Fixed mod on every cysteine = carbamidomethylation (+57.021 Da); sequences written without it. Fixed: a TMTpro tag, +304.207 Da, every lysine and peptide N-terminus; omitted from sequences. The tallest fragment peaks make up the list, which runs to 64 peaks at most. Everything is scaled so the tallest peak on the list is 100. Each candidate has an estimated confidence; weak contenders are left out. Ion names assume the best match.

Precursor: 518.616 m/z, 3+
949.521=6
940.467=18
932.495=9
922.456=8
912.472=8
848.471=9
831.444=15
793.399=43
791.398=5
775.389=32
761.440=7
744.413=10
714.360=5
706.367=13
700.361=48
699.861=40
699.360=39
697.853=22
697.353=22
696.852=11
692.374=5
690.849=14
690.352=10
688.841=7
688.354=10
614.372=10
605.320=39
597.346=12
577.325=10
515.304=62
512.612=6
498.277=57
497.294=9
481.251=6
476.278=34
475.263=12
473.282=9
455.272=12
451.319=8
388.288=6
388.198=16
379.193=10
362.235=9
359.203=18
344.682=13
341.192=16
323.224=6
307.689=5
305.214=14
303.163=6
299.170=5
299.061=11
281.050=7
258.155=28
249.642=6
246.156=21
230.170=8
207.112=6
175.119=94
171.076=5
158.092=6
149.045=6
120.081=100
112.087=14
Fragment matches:
imm R-NH3: 112.087
imm F: 120.081
y1-NH3: 158.092
y1: 175.119
y4-NH3^2: 249.642
y4^2: 258.155
cleaved tag: 305.214
y5^2: 307.689
PSR internal: 341.192
b1: 362.235
y8^2: 475.263
b2: 476.278
y4-H2O: 497.294
y4-NH3: 498.277
prec-H2O^3: 512.612
y4: 515.304
a3: 577.325
y5-NH3: 597.346
b3: 605.320
y5: 614.372
b4-H2O: 688.354
b4: 706.367
y6-NH3: 744.413
y6: 761.440
b5-H2O: 775.389
b5: 793.399
y7-NH3: 831.444
y7: 848.471
a6: 912.472
b6-H2O: 922.456
y8-NH3: 932.495
b6: 940.467
y8: 949.521
Peptide: GNETSFVPSRR
Assignment confidence: secure, 99%
Modified residues: only the fixed ones
Formula: C60[13C]7H109N19[15N]2O21
Monoisotopic mass: 1552.8282 Da
Matched intensity: 64%
Cleavages seen: 8 of 10
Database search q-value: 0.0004
Protein: Myosin-11 (MYH11, P35749)
Organism: Homo sapiens

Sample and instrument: The sample derives from Homo sapiens. The enzyme used for digestion was trypsin. Spectra were recorded on Orbitrap Exploris 480 using HCD fragmentation.